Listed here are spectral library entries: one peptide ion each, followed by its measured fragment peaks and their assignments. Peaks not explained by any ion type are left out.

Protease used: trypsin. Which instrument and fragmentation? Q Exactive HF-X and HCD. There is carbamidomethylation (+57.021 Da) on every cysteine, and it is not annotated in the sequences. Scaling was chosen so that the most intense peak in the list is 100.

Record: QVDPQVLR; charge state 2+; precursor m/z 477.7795
101.073 7 a1
175.122 19 y1
185.167 14 int(VL-CO)
200.142 26 a2
210.127 11 b2-H2O
211.110 15 b2-NH3
213.163 5 int(VL)
226.122 17 int(PQ)
228.138 6 b2
288.207 20 y2
298.185 8 y5-NH3^2
306.699 40 y5^2
325.155 23 b3-H2O
326.141 5 b3-NH3
341.149 4 int(DPQ)
364.212 4 y6^2
387.277 17 y3
440.218 4 b4
468.773 58 precursor-H2O^2
498.310 5 y4-NH3
515.337 12 y4
595.361 4 y5-NH3
612.391 100 y5
727.420 32 y6
Probability correct: 99%

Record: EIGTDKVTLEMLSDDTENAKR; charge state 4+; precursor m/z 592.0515
102.057 26 a1
104.055 29 imm. M
173.131 7 int(VT-CO)
175.122 21 y1
201.126 13 int(VT)
203.068 8 int(SD)
215.142 94 a2
225.127 10 b2-H2O
243.138 28 b2
359.701 11 y6^2
413.727 9 b8-H2O^2
417.215 19 y7^2
474.729 21 y8^2
488.300 15 y4
518.246 100 y9^2
574.788 63 y10^2
617.343 14 y5
640.310 32 y11^2
695.821 12 y12-H2O^2
704.830 21 y12^2
708.353 13 y19^3
708.691 22 y19^3 isotope
718.391 21 y6
725.389 16 b7-H2O
811.896 8 y14^2
826.439 20 b8-H2O
844.458 17 b8
948.453 19 y8
1035.484 55 y9
1068.563 8 b10-H2O
1148.571 13 y10
Probability correct: 99%

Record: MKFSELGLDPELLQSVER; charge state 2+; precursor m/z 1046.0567
175.121 19 y1
260.146 18 b2
304.168 10 y2
364.155 7 int(FSE)
407.216 19 b3
490.269 8 y4
618.329 9 y5
623.294 12 b5
708.385 4 a6
731.415 9 y6
736.379 20 b6
793.405 8 b7
844.498 7 y7
906.487 14 b8
1021.515 37 b9
1037.047 5 precursor-H2O^2
1037.555 8 precursor-H2O^2 isotope
1070.597 100 y9
1185.625 30 y10
1298.707 10 y11
1355.733 38 y12
1468.823 15 y13
1684.904 7 y15
1831.967 4 y16
Probability correct: 99%

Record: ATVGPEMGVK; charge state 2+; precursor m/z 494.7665
129.104 35 y1-H2O
130.088 10 y1-NH3
145.099 30 a2
147.115 25 y1
155.084 15 b2-H2O
157.099 6 int(VG)
173.094 33 b2
173.131 21 int(TV-CO)
183.115 6 int(TV-H2O)
201.126 11 int(TV)
244.169 14 a3
254.153 21 b3-H2O
258.148 5 int(TVG)
303.208 9 y3
329.185 5 b4
330.677 27 y6^2
359.190 5 y7^2
408.724 6 y8^2
434.250 13 y4
485.761 8 precursor-H2O^2
486.248 5 precursor-NH3^2
514.240 4 int(PEMGV)
660.348 34 y6
717.369 100 y7
816.439 43 y8
Probability correct: 99%